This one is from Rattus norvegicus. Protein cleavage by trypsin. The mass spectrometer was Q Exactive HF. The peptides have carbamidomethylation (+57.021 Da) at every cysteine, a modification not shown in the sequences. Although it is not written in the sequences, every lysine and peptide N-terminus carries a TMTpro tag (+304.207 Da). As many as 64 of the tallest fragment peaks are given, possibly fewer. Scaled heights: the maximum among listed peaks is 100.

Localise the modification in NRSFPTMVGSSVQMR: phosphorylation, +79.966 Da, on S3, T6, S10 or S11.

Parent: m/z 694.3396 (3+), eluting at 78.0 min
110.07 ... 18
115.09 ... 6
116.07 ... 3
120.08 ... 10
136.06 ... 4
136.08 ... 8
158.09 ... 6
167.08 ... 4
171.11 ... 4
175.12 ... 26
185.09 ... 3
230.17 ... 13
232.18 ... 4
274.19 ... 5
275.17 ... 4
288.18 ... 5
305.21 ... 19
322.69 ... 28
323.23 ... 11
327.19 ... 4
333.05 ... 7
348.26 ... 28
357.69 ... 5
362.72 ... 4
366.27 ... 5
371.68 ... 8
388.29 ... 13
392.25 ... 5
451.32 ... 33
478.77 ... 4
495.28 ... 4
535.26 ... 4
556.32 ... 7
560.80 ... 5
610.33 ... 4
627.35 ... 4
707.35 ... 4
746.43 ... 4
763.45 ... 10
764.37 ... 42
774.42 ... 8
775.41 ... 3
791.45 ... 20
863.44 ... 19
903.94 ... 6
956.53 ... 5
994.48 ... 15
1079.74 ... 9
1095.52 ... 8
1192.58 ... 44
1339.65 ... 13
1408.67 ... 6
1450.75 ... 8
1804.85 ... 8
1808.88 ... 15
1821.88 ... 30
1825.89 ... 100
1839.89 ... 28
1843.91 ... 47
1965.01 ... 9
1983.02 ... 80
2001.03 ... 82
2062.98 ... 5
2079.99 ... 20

The modification sits at S3, so the peptide is NRS[+79.9663]FPTMVGSSVQMR. Agreement with y10 at 1095.52, y11 at 1192.58 and y12 at 1339.65 is found for S3 but not for T6. Checked against y7 at 764.37, y8 at 863.44 and y11 at 1192.58: S3 fits, no fit for S10. It is S3, and not S11, that fits y7 at 764.37, y8 at 863.44 and y11 at 1192.58.

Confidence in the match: almost certain, 99%
Marked peaks:
- 120.08: imm. F
- 158.09: y1-NH3
- 175.12: y1
- 288.18: b2^2
- 305.21: tag ion
- 322.69: b3-H3PO4^2
- 371.68: b3^2
- 495.28: b6-H3PO4^2
- 535.26: b6-H2O^2
- 560.80: b7-H3PO4^2
- 610.33: b8-H3PO4^2
- 707.35: y6
- 764.37: y7
- 775.41: b12-H3PO4^2
- 791.45: b4-H3PO4
- 863.44: y8
- 994.48: y9
- 1095.52: y10
- 1192.58: y11
- 1339.65: y12
- 1408.67: y13-H3PO4
- 1450.75: b11-H3PO4